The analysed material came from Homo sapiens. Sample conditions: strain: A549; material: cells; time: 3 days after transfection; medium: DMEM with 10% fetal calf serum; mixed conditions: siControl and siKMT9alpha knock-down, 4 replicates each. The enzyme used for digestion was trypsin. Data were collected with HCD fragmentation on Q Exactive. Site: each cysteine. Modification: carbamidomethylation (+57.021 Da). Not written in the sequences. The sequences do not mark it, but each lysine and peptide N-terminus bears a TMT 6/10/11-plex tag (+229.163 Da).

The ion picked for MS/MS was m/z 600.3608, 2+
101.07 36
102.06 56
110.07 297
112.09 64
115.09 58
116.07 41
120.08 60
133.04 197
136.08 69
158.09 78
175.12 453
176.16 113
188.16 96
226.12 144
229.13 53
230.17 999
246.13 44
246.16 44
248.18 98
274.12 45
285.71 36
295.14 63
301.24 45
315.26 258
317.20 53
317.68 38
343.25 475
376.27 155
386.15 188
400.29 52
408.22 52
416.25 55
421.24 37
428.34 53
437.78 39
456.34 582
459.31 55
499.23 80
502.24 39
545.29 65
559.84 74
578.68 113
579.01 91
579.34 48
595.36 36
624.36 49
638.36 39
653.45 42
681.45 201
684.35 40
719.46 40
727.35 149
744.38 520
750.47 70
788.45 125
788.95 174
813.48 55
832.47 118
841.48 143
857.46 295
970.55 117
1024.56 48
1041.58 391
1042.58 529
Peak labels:
175.12 → y1 +R
246.16 → y2 +A
744.38 → y6
857.46 → y7 +I
343.25 → b1 +I
456.34 → b2 +I
681.45 → b4 +PQ
841.48 → b5 +C
158.09 → y1-NH3
229.13 → y2-NH3
502.24 → y4-NH3
727.35 → y6-NH3
315.26 → a1
428.34 → a2
653.45 → a4
813.48 → a5
386.15 → internal-PQC
499.23 → internal-IPQC
101.07 → imm(Q)
112.09 → imm(R-NH3)
133.04 → imm(C(cam))
230.17 → tag ion
Interpretation: IIPQCIAR
Estimated confidence: 99%
Modified residues: only the fixed ones | Monoisotopic mass: 1198.7059 Da | Mass error: +1.0 ppm | Matched intensity: 56% | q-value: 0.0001 | Protein: Ribosome production factor 1 (RPF1, Q9H9Y2) | Protein positions: 183-190 | Precursor neutral mass: 1198.707 Da | Order taken from the database: P3-Q4